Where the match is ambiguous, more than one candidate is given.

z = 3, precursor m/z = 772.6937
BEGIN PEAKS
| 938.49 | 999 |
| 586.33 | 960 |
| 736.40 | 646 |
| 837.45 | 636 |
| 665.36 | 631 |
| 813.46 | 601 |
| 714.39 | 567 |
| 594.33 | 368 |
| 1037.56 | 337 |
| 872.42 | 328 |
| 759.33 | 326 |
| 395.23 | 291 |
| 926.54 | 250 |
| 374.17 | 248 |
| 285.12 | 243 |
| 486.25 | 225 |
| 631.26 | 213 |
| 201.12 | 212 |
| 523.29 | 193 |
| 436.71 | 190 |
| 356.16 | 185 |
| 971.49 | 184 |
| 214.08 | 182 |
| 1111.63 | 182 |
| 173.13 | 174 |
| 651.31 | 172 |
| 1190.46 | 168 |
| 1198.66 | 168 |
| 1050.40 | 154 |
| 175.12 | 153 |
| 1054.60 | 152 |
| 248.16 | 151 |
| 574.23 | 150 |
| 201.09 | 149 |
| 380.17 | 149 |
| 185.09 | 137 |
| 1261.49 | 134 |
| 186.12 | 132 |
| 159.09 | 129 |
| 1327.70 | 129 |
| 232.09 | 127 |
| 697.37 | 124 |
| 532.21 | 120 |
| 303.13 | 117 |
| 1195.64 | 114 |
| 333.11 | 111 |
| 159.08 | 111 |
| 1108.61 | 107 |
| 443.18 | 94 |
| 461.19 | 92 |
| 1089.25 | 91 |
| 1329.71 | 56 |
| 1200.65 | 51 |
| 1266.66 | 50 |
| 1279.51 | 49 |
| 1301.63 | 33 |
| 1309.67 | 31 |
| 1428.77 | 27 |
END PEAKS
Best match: SGSAASMAEEEASAVTTAAAQFTK
Confidence in the match: almost certain
Modifications: none
Formula: C95H154N26O39S
Monoisotopic mass: 2315.0587 Da
Precursor error: +0.2 ppm
Intensity explained: 54%
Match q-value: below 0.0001
Protein match: Chromodomain-helicase-DNA-binding protein 8 (Chd8, Q09XV5)
Residues: 2220-2243
Protein's organism: Mus musculus
Peak labels: y2 at 248.16; y3 at 395.23; y4 at 523.29; y5 at 594.33; y6 at 665.36; y7 at 736.40; y8 at 837.45; y9 at 938.49; y10 at 1037.56; y11 at 1108.61; y12 at 1195.64; y13 at 1266.66; b3 at 232.09; b4 at 303.13; b5 at 374.17; b6 at 461.19; b11 at 1050.40; b14 at 1279.51; b3-H2O at 214.08; b4-H2O at 285.12; b5-H2O at 356.16; b6-H2O at 443.18; b7-H2O at 574.23; b13-H2O at 1190.46; b14-H2O at 1261.49; int. SA at 159.08; int. VT-CO at 173.13; int. AE at 201.09; int. VT at 201.12

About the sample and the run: The sample material stems from Mus musculus. Sample conditions: material: nuclear extract; extract: GFP-trap immunoprecipitate. The enzyme used for digestion was trypsin. Acquisition details: instrument Q Exactive HF-X, fragmentation HCD.